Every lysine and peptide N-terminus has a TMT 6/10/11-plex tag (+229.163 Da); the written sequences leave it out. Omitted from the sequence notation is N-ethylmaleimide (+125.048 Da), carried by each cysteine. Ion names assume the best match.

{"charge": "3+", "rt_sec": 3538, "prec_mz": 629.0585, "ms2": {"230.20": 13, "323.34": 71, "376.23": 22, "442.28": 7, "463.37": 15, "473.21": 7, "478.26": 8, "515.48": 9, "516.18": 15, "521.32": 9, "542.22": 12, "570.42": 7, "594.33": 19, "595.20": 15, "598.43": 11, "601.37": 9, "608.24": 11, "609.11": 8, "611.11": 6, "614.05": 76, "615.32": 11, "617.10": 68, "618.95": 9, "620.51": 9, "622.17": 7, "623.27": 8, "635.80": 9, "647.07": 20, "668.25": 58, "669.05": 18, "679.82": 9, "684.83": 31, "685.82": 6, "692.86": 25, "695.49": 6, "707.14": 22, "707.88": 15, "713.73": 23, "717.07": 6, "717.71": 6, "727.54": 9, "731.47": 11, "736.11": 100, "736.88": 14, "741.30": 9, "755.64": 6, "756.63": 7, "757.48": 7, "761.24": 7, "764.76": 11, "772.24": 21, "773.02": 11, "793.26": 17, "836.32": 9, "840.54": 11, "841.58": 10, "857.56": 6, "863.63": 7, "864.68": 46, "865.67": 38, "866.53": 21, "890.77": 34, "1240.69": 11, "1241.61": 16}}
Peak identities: 376.23 -> y1; 323.34 -> y3++; 857.56 -> y5; 473.21 -> y6++; 736.11 -> y11++; 772.24 -> y12++; 727.54 -> b5; 840.54 -> b6; 1240.69 -> b10; 755.64 -> b12++; 668.25 -> b11-H2O++; 623.27 -> prec-H2O+++
First choice: IAAT(fo)ILTSPDLRK [0.75]

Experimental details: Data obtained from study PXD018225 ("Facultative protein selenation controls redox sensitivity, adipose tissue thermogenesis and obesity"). This sample is of Mus musculus origin. Protein digestion was performed with trypsin. The spectra come from LTQ Orbitrap Velos, and fragmentation was by CID. Expect fragment mass errors of up to 0.5 m/z.